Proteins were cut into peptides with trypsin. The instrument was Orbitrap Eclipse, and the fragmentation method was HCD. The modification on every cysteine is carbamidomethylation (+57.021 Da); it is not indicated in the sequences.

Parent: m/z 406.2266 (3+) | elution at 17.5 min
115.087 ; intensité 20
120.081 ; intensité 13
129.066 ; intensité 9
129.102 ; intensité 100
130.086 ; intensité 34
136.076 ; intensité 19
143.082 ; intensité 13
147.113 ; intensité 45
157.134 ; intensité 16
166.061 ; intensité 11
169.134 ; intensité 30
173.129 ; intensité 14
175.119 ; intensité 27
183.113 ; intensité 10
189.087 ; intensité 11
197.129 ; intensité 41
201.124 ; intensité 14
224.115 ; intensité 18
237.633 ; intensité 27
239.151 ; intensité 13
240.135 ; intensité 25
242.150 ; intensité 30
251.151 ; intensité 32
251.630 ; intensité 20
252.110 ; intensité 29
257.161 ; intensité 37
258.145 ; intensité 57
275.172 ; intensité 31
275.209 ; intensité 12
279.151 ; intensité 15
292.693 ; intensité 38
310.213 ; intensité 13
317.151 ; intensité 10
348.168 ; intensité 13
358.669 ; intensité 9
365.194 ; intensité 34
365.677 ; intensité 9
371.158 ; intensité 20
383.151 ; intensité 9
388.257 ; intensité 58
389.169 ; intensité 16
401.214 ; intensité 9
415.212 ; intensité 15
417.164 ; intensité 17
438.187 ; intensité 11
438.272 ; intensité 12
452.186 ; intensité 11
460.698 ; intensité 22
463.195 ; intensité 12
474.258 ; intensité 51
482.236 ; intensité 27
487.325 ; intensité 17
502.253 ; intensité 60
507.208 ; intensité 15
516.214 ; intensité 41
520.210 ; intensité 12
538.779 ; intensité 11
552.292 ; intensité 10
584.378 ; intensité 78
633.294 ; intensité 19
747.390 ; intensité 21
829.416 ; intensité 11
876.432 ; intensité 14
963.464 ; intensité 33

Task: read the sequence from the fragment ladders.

A neutral mass of 1215.658 Da follows from the precursor at m/z 406.2266 with charge 3+.

Beginning at water plus a proton (19.018), read the y ions from the C-terminus:
y1 147.113: +128.095 = K
y2 275.172: +128.059 = Q
y3 388.257: +113.085 = L/I
y4 487.325: +99.068 = V
y5 584.378: +97.053 = P
From the final y ion to the full peptide (MH+): 632.29 = unidentified residues

Here is the b series, read from the N-terminus and starting from a proton (1.007):
b2 251.151: +250.144 = a mass that would fit H + L/I
b3 365.194: +114.043 = N
b4 502.253: +137.059 = H
b5 633.294: +131.041 = M
b7 829.416: +196.122 = a mass that would fit P + V
Final b -> MH+ less water: 369.24 = unidentified residues

Result: [250.144]NHMPVLQK, incomplete where a mass is shown. Read L as L or I.

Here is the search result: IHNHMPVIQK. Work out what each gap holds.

IH weighs 250.143, for the gap of 250.144.
Total: 1215.655 Da calculated, 1215.658 Da from the precursor.

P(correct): 99%
Fragment annotation:
ion	m/z
y1-18	129.102
y1-17	130.086
y1	147.113
b2	251.151
b4(2+)	251.630
y2-18	257.161
y2-17	258.145
y2	275.172
y5(2+)	292.693
int PVI	310.213
b5(2+)	317.151
b3-17	348.168
b3	365.194
b6(2+)	365.677
int NHM	383.151
y3	388.257
int HNH	389.169
b7(2+)	415.212
int PVIQ	438.272
a4	474.258
y4	487.325
b4	502.253
int HNHM	520.210
y9(2+)	552.292
y5	584.378
b5	633.294
b7	829.416